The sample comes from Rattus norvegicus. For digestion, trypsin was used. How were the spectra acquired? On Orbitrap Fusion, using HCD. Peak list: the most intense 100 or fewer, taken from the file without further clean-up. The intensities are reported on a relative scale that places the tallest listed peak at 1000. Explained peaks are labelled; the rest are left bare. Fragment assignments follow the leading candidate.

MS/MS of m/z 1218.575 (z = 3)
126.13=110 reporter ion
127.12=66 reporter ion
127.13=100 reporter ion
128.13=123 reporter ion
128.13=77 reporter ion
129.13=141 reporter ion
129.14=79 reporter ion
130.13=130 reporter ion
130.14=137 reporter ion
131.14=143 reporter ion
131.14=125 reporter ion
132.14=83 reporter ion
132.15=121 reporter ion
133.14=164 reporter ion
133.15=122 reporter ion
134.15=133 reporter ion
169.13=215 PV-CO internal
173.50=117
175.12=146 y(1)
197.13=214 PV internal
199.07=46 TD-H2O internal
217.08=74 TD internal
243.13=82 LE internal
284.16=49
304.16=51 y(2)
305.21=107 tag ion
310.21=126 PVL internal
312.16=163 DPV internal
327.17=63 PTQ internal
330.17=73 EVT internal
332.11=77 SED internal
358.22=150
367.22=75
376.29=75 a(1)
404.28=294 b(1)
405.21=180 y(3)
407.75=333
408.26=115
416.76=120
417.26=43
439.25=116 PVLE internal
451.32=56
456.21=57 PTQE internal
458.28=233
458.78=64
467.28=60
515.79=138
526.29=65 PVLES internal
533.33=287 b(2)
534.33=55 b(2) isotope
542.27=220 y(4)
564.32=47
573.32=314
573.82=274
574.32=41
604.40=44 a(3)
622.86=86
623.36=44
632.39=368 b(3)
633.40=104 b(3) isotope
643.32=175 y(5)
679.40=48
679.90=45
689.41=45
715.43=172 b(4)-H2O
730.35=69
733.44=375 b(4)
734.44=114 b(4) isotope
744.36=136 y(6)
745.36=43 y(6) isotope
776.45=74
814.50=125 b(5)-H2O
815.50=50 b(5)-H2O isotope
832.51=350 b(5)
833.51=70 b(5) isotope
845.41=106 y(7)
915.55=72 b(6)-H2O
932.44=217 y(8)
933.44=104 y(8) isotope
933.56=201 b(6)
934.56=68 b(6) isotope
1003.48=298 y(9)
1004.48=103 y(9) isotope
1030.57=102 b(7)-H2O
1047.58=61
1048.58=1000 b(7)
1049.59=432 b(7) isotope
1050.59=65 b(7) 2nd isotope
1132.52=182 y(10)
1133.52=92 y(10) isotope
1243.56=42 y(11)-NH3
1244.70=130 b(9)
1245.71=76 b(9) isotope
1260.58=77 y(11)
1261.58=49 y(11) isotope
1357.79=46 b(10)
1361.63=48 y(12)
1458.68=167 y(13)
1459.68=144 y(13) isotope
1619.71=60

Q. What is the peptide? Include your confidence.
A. [TMTpro]-VEVTVTDPVLESMSEDC[Carbamidomethyl]PTQEASTTTHTER
P(correct): 99%

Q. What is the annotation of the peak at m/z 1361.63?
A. That peak, m/z 1361.63, is y(12): the last 12 residues (TQEASTTTHTER), charge 1+.

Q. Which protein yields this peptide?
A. Ankyrin 2 (Ank2, F1M5N3), residues 2833 to 2862; number of other genes with the same peptide: 1.